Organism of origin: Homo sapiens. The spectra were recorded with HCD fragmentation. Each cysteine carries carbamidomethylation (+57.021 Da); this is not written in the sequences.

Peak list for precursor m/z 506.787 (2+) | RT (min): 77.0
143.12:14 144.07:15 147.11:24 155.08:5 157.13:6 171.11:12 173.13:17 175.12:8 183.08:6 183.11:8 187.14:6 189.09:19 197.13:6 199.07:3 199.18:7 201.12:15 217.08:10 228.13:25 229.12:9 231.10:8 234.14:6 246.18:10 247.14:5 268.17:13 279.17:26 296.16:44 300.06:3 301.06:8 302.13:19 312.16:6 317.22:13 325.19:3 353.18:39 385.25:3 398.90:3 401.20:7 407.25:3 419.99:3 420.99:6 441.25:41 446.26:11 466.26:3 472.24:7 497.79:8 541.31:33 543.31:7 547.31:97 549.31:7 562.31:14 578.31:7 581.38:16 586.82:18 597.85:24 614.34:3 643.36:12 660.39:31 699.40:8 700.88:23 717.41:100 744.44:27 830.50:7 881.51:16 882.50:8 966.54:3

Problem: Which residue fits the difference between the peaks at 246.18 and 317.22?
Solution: The gap amounts to 71.04; the matching residue is alanine (A) at residue mass 71.04.

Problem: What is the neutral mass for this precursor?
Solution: From (m/z − 1.00728) × 2 we get 1011.559 Da.

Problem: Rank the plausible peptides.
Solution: [Gln->pyro-Glu]-QALGLTEAVK
Confidence in the match: high
Competing matches: -

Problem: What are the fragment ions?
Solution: 143.12 (LG-CO internal), 147.11 (y1+), 155.08 (a2+), 171.11 (LG internal), 183.08 (b2+), 231.10 (TE internal), 246.18 (y2+), 268.17 (a3+), 296.16 (b3+), 302.13 (TEA internal), 317.22 (y3+), 325.19 (a4+), 353.18 (b4+), 401.20 (GLTE internal), 446.26 (y4+), 466.26 (b5+), 547.31 (y5+), 549.31 (b6-H2O+), 643.36 (y6-NH3+), 660.39 (y6+), 699.40 (y7-H2O+), 717.41 (y7+), 830.50 (y8+)

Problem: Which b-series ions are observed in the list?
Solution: b2, b3, b4 and b5.

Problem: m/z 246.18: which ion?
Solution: The ion observed at m/z 246.18 is y2+. It represents the last 2 residues (VK), charge 1+.

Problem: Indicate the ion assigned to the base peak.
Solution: The ion y7+ accounts for m/z 717.41: the last 7 residues (GLTEAVK), charge 1+.

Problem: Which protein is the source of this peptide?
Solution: General transcription factor II-I (GTF2I, P78347), residues 585 to 594.